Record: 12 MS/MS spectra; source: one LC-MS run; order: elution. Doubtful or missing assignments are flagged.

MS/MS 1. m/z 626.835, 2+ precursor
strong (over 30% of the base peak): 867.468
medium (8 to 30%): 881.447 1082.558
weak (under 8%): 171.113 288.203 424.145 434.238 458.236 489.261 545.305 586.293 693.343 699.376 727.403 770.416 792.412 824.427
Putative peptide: VASQPALQGPER
Confidence: almost certain, 99%
Assignments: y4 = 458.236 | y5 = 586.293 | y6 = 699.376 | y7 = 770.416 | y8 = 867.468 | y8²⁺ = 434.238 | y10 = 1082.558 | b2 = 171.113 | y9-H2O²⁺ = 489.261

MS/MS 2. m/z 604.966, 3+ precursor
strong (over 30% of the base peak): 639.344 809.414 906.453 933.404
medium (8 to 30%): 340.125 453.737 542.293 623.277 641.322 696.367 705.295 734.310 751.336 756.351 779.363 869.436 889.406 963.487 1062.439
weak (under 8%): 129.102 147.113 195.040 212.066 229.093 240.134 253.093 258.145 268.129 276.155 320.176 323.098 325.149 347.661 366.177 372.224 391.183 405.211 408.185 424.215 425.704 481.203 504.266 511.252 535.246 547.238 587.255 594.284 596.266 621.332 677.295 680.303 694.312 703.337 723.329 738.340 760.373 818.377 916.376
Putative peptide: VGPP[Oxidation]GPSGNAGPP[Oxidation]GPP[Oxidation]GPAGK
Confidence: less likely, 35%
Assignments: y1 = 147.113 | y4 = 372.224 | y6 = 542.293 | y7 = 639.344 | y7²⁺ = 320.176 | y8 = 696.367 | y9 = 809.414 | y9²⁺ = 405.211 | y10²⁺ = 453.737 | y11 = 963.487 | b5 = 424.215 | b9 = 779.363 | y3-NH3 = 258.145 | a2 = 129.102 | internal-GPP[Oxidation] = 268.129 | internal-GPP[Oxidation]G = 325.149 | internal-PP[Oxidation]GPP[Oxidation]G = 535.246

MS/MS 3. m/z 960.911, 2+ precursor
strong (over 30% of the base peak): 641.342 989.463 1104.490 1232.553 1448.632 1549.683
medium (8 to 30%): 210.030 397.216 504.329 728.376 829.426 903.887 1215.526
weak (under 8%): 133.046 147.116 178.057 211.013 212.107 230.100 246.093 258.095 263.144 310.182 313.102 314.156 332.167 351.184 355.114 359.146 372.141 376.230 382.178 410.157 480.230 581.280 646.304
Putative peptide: NPC[Carbamidomethyl]TSEQN[Deamidated]C[Carbamidomethyl]TSPFSYK
Confidence: highly likely, 90%
Assignments: y1 = 147.116 | y2 = 310.182 | y3 = 397.216 | y5 = 641.342 | y6 = 728.376 | y7 = 829.426 | y8 = 989.463 | y9 = 1104.490 | y10 = 1232.553 | y12 = 1448.632 | y13 = 1549.683 | y15²⁺ = 903.887 | b2 = 212.107 | b3 = 372.141 | y10-NH3 = 1215.526 | b3-NH3 = 355.114 | internal-PC[Carbamidomethyl]-CO = 230.100 | internal-PC[Carbamidomethyl] = 258.095 | internal-SPF-H2O = 314.156 | internal-SPF = 332.167 | internal-PC[Carbamidomethyl]T = 359.146 | immonium C(cam) = 133.046

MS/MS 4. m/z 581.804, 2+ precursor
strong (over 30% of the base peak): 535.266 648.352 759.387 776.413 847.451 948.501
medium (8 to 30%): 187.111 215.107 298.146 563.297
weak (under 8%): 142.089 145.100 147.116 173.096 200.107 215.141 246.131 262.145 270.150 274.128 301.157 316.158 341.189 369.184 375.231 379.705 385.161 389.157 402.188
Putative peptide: N[Deamidated]VTAQIC[Carbamidomethyl]IDK
Confidence: about even, 55%
Also possible: NVTAQIC[Carbamidomethyl]IDK picked at isotope +1 [less likely, 35%]
The extra dalton could be deamidation or an isotope peak.
Assignments, assuming the first: y1 = 147.116 | y2 = 262.145 | y3 = 375.231 | y4 = 535.266 | y5 = 648.352 | y6 = 776.413 | y7 = 847.451 | y8 = 948.501 | b2 = 215.107 | b3 = 316.158 | y6-NH3 = 759.387 | y6-H2O²⁺ = 379.705 | b3-H2O = 298.146 | b4-H2O = 369.184 | a2 = 187.111 | internal-TA-CO = 145.100 | internal-TA = 173.096 | internal-AQ = 200.107 | internal-IC[Carbamidomethyl]-CO = 246.131 | internal-IC[Carbamidomethyl] = 274.128 | internal-TAQ = 301.157 | internal-C[Carbamidomethyl]ID = 389.157 | internal-QIC[Carbamidomethyl] = 402.188

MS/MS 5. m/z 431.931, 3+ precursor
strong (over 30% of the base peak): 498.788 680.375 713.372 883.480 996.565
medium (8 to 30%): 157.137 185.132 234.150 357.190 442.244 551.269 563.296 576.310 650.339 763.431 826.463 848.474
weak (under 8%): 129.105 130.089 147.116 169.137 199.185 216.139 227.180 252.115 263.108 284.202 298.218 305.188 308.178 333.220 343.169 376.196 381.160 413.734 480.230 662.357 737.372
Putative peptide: EQLLPVEKLPK
Confidence: about even, 45%
Also possible: KLVQRLEHAAK picked at isotope +1 [less likely, 20%]
More than one sequence is compatible with the scan.
Assignments, assuming the first: y1 = 147.116 | b6 = 680.375 | y1-H2O = 129.105 | y1-NH3 = 130.089

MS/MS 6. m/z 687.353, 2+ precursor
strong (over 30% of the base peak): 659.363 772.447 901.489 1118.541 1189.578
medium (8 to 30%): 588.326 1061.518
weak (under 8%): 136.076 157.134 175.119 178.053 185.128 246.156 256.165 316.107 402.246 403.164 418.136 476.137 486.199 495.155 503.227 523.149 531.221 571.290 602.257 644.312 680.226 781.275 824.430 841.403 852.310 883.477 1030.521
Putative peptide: ALAGC[Carbamidomethyl]ELAWGVAR
Confidence: almost certain, 99%
Assignments: y1 = 175.119 | y2 = 246.156 | y4 = 402.246 | y5 = 588.326 | y6 = 659.363 | y7 = 772.447 | y8 = 901.489 | y9 = 1061.518 | y10 = 1118.541 | y11 = 1189.578 | b2 = 185.128 | b3 = 256.165 | b6 = 602.257 | y8-H2O = 883.477 | a2 = 157.134 | internal-C[Carbamidomethyl]EL = 403.164 | internal-AGC[Carbamidomethyl]E = 418.136

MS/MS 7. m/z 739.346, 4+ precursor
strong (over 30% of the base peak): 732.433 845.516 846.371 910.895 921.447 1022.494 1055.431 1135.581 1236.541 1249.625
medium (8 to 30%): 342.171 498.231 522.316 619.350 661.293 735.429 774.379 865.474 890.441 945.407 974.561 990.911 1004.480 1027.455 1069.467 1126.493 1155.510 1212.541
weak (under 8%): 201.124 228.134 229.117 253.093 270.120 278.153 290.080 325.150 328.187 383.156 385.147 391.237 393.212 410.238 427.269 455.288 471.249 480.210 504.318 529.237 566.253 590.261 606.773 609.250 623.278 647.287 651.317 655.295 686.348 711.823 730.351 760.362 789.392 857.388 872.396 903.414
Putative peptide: GPEGPQGPP[Oxidation]GHQGPP[Oxidation]GPDEC[Carbamidomethyl]EILDIIMK
Confidence: more likely than not, 65%
Assignments: y2 = 278.153 | y3 = 391.237 | y4 = 504.318 | y5 = 619.350 | y6 = 732.433 | y7 = 845.516 | y8 = 974.561 | b6 = 566.253 | b7 = 623.278 | b11 = 1027.455 | b12 = 1155.510 | b13 = 1212.541 | b13²⁺ = 606.773 | b14²⁺ = 655.295 | b15²⁺ = 711.823 | b18²⁺ = 846.371 | b19²⁺ = 910.895 | b20²⁺ = 990.911 | b21²⁺ = 1055.431 | b10-H2O = 872.396 | internal-LD-CO = 201.124 | internal-LD = 229.117 | internal-EC[Carbamidomethyl] = 290.080 | internal-GPP[Oxidation]G = 325.150 | internal-P[Oxidation]GPD = 383.156 | internal-ILDI = 455.288 | internal-EILD = 471.249 | internal-PP[Oxidation]GPD = 480.210 | internal-PP[Oxidation]GHQG = 590.261 | internal-PP[Oxidation]GPDE = 609.250

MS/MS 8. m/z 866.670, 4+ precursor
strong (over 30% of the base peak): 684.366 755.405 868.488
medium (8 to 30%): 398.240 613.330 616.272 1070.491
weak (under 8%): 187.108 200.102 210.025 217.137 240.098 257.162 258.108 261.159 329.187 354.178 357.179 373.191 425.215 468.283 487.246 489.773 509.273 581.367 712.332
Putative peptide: MLQNELEGLGDIFHPMNAEEQAQLAASQPGPK
Confidence: highly likely, 90%
Assignments: y4 = 398.240 | y6 = 613.330 | y7 = 684.366 | y8 = 755.405 | y9 = 868.488 | b3 = 373.191 | b5 = 616.272 | b19²⁺ = 1070.491 | y5-NH3 = 509.273 | y10-H2O²⁺ = 489.773 | b6-NH3 = 712.332 | a2 = 217.137 | internal-QA = 200.102 | internal-EQ-H2O = 240.098 | internal-EQ = 258.108 | internal-IF = 261.159 | internal-NEL = 357.179

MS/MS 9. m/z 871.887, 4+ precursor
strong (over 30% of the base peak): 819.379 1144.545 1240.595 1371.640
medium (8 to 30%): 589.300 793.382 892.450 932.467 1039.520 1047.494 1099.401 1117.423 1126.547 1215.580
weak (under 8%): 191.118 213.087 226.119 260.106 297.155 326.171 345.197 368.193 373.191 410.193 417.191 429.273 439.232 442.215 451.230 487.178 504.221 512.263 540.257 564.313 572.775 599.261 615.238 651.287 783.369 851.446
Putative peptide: GDQDAGAC[Carbamidomethyl]EVNPLAC[Carbamidomethyl]LPQAAAC[Carbamidomethyl]APDLPAFSHGGF
Confidence: highly likely, 90%
Assignments: y4 = 417.191 | y5 = 504.221 | y6 = 651.287 | y8 = 819.379 | y8²⁺ = 410.193 | y9 = 932.467 | y10 = 1047.494 | y11 = 1144.545 | y11²⁺ = 572.775 | y12 = 1215.580 | b5 = 487.178 | b7 = 615.238 | b11 = 1117.423 | internal-PD = 213.087 | internal-PQ = 226.119 | internal-PQA = 297.155 | internal-PDL = 326.171 | internal-PQAA = 368.193 | internal-PQAAA = 439.232 | internal-PLAC[Carbamidomethyl] = 442.215 | internal-PAFSH = 540.257 | internal-PQAAAC[Carbamidomethyl] = 599.261

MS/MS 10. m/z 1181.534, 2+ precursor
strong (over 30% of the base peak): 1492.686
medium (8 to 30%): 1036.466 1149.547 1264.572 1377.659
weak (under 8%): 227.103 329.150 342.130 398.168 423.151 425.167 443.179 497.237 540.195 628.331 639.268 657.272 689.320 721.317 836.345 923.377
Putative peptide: KGEFSGDDSLLDLDPEDTVFY
Confidence: highly likely, 90%
Assignments: y2 = 329.150 | b7 = 721.317 | b8 = 836.345 | b9 = 923.377 | b10 = 1036.466 | b11 = 1149.547 | b12 = 1264.572 | b13 = 1377.659 | b14 = 1492.686 | internal-PE = 227.103 | internal-DPE = 342.130 | internal-PEDT = 443.179 | internal-PEDTVF = 689.320

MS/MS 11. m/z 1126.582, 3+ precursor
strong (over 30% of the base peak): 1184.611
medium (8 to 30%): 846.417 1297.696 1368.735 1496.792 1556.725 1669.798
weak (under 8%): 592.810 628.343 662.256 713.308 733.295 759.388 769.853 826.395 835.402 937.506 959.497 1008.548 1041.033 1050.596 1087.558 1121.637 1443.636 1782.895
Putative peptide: [Carbamyl]-C[Carbamidomethyl]TATNAAGTTQSHVLLLVQALPQISMPQEVR
Confidence: more likely than not, 75%
Assignments: y5 = 628.343 | y6 = 759.388 | y7 = 846.417 | y8 = 959.497 | y9 = 1087.558 | y10 = 1184.611 | y10²⁺ = 592.810 | y11 = 1297.696 | y12 = 1368.735 | y13 = 1496.792 | b6 = 662.256 | b7 = 733.295 | b14 = 1443.636 | b15 = 1556.725 | b16 = 1669.798 | b16²⁺ = 835.402 | b17 = 1782.895 | b20²⁺ = 1041.033 | b14-H2O²⁺ = 713.308 | b15-H2O²⁺ = 769.853 | b16-H2O²⁺ = 826.395

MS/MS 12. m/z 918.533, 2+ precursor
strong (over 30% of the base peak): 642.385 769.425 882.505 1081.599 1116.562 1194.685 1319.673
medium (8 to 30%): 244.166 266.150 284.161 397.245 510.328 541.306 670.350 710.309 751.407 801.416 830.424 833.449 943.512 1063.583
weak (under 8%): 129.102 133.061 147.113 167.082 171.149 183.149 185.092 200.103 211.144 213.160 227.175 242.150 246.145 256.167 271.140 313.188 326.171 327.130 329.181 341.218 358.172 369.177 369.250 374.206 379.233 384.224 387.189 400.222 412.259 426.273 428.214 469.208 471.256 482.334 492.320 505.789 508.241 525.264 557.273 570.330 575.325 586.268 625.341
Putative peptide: AQASAQLVIQALPSVLIN
Confidence: almost certain, 99%
Assignments: y1 = 133.061 | y2 = 246.145 | y6 = 642.385 | b2 = 200.103 | b3 = 271.140 | b4 = 358.172 | b6 = 557.273 | b7 = 670.350 | b8 = 769.425 | b9 = 882.505 | b11 = 1081.599 | b12 = 1194.685 | y3-H2O = 341.218 | b8-H2O = 751.407 | b11-H2O = 1063.583 | internal-PS-H2O = 167.082 | internal-LP-CO = 183.149 | internal-PS = 185.092 | internal-LP = 211.144 | internal-LV = 213.160 | internal-LI = 227.175 | internal-QL = 242.150 | internal-PSV-H2O = 266.150 | internal-PSV = 284.161 | internal-AQL = 313.188 | internal-LPSV = 397.245 | internal-SAQL = 400.222 | internal-AQLV = 412.259 | internal-IQAL = 426.273 | internal-PSVLI = 510.328

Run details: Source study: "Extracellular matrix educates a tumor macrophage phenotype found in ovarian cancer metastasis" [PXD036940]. Source species: Homo sapiens. Recorded for this sample: clinical group: ovarian cancer metastasis; extract: ECM enrichment, urea solubilization, trypsin digest. The proteins underwent trypsin digestion. Spectra from Q Exactive.